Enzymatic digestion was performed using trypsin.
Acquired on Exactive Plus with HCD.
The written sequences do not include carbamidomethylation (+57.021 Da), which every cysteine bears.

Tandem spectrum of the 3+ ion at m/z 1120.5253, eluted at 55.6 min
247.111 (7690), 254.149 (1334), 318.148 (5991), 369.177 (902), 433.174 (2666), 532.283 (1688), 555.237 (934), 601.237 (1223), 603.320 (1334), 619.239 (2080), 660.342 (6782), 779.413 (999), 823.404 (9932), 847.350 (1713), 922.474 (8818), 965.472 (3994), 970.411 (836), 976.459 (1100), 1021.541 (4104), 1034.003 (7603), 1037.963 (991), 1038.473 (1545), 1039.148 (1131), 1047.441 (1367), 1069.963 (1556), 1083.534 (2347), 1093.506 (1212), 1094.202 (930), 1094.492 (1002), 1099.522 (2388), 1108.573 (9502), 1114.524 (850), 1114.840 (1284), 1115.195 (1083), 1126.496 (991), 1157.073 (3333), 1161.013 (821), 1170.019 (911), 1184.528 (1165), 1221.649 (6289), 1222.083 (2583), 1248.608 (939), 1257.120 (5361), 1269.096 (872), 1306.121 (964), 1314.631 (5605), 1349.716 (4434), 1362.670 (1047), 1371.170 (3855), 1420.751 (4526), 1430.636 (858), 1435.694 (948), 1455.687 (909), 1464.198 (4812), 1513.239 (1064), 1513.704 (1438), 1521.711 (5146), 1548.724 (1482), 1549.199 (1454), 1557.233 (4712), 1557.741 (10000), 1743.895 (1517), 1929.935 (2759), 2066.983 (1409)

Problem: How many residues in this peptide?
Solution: Number of residues: 33.

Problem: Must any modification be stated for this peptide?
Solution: Yes, the peptide bears oxidation on M1.

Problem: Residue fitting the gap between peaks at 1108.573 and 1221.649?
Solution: Gap 113.076: leucine or isoleucine (L/I), residue mass 113.084.

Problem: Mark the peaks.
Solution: 532.283 is y6+; 603.320 is y7+ +A; 660.342 is y8+ +G; 823.404 is y9+ +Y; 922.474 is y10+ +V; 1021.541 is y11+ +V; 1108.573 is y12+ +S; 1221.649 is y13+ +L; 1349.716 is y14+ +Q; 1420.751 is y15+ +A; 779.413 is y16++ +H; 1929.935 is y20+; 965.472 is y20++; 2066.983 is y21+ +H; 1034.003 is y21++; 1083.534 is y22++ +V; 1157.073 is y23++ +F; 1257.120 is y25++ +AE; 1314.631 is y26++ +D; 1371.170 is y27++ +L; 1435.694 is y28++ +E; 1464.198 is y29++ +G; 1521.711 is y30++ +D; 1557.233 is y31++ +A; 247.111 is b2+ +M(+15.99)V; 318.148 is b3+ +A; 433.174 is b4+ +D; 619.239 is b6+ +GE; 847.350 is b8+ +LD; 1430.636 is b13+; 970.411 is b18++; 1069.963 is b20++ +AQ; 1126.496 is b21++ +L; 1170.019 is b22++ +S; 1269.096 is b24++ +VV; 1248.608 is y25-NH3++; 1306.121 is y26-NH3++; 1455.687 is y29-NH3++; 254.149 is b3-CH4SO+; 369.177 is b4-CH4SO+; 555.237 is b6-CH4SO+; 1161.013 is b22-H2O++; 1549.199 is b31-NH3++; 1114.524 is precursor-H2O+++; 1114.840 is precursor-NH3+++; 1557.741 is y31++ 13C

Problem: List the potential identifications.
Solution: M(+15.99)VADGELDAEFVHGEGEHAQLSVVYGASAAGAR
Match probability: 99%